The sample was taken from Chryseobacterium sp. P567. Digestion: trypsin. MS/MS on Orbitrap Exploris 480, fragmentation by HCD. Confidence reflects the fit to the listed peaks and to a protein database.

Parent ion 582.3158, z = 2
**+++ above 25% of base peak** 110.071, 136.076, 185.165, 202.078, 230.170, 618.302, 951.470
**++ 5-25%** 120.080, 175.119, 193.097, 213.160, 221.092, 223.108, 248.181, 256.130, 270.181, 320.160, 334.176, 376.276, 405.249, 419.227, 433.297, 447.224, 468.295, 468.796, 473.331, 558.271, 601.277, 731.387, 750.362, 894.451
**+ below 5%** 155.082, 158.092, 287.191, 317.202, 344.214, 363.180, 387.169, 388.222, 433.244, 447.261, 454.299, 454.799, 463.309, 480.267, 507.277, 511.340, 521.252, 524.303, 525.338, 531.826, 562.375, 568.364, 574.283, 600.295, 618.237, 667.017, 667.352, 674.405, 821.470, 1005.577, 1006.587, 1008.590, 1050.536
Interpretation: LVGYIPGTMGR
Match confidence: 99%
Elemental formula: C52H86N14O14S | Bonds covered: 8 of 10 | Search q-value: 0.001 | Order not fixed by the main ion series: G7-T8, M9-G10
Fragment ions: 136.076 -> imm. Y, 155.082 -> PG internal, 158.092 -> y1-NH3, 175.119 -> y1, 185.165 -> a2, 193.097 -> GY-CO internal, 213.160 -> b2, 221.092 -> GY internal, 256.130 -> PGT internal, 270.181 -> b3, 320.160 -> VGY internal, 334.176 -> GYI internal, 363.180 -> y3, 387.169 -> PGTM internal, 405.249 -> a4, 433.244 -> b4, 521.252 -> y5, 600.295 -> y6-H2O, 601.277 -> y6-NH3, 618.302 -> y6, 731.387 -> y7, 894.451 -> y8, 951.470 -> y9, 1050.536 -> y10